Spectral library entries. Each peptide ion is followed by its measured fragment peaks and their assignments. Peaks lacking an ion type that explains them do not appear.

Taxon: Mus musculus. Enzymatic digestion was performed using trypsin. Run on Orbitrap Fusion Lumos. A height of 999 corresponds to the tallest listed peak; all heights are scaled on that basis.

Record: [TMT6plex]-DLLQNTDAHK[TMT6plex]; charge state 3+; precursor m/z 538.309
181.109 45 internal-AH-CO
198.088 39 internal-NT-H2O
209.104 80 internal-AH
216.098 39 internal-NT
217.082 25 internal-TD
230.171 652 cleaved tag
243.109 26 internal-QN
257.171 529 y2++
292.690 110 y3++
345.198 344 b1
350.204 36 y4++
376.277 999 y1
430.287 159 a2
458.282 751 b2
513.336 388 y2
543.371 105 a3
571.366 767 b3
584.373 251 y3
671.430 90 a4
699.424 342 b4
785.473 33 a5
796.442 34 b5-NH3
800.447 41 y5
813.468 131 b5
914.495 56 y6
1012.517 81 b7-NH3
1029.541 166 b7
1100.579 44 b8
Certainty: 99%

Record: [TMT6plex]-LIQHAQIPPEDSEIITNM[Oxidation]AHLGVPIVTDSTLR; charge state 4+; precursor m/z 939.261
175.119 164 y1
183.149 77 internal-IP-CO
197.129 52 internal-VP
209.104 63 internal-HA
211.144 50 internal-IP
230.170 416 cleaved tag
315.260 74 a1
337.162 67 internal-QHA
342.130 165 internal-PED
343.255 201 b1
361.232 801 b4++
396.751 523 b5++
428.344 52 a2
439.183 161 internal-PPED
456.339 290 b2
460.780 423 b6++
476.283 379 y4
526.214 56 internal-PPEDS
558.204 74 internal-PEDSE
584.397 999 b3
655.258 185 internal-PPEDSE
671.290 63 internal-PEDSEI
692.359 69 y6
693.464 88 a4
721.457 234 b4
791.427 85 y7
792.494 301 b5
920.552 269 b6
1001.562 680 y9
1033.633 65 b7
1100.630 67 y10
1157.652 313 y11
1270.737 143 y12
1407.794 80 y13
1478.828 50 y14
1479.833 50 y14 13C
1776.963 80 y17-CH4SO
Certainty: 99%

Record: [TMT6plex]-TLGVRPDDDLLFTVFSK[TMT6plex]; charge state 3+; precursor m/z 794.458
120.081 514 immonium F
213.087 122 internal-PD
230.170 999 cleaved tag
328.114 85 internal-PDD
331.219 104 b1
376.276 407 y1
378.750 110 b5++
443.142 149 internal-PDDD
444.302 68 b2
463.308 448 y2
484.790 265 b7++
501.325 112 b3
542.304 326 b8++
599.818 592 b9++
610.376 688 y3
709.444 213 y4
712.901 240 b11++
739.467 191 b5-NH3
786.436 93 b12++
810.493 259 y5
827.954 193 b13-H2O++
828.456 282 b13-H2O++ 13C
836.958 138 b13++
957.562 121 y6
1083.596 77 b8
1198.623 154 b9
1199.629 203 b9 13C
Certainty: 99%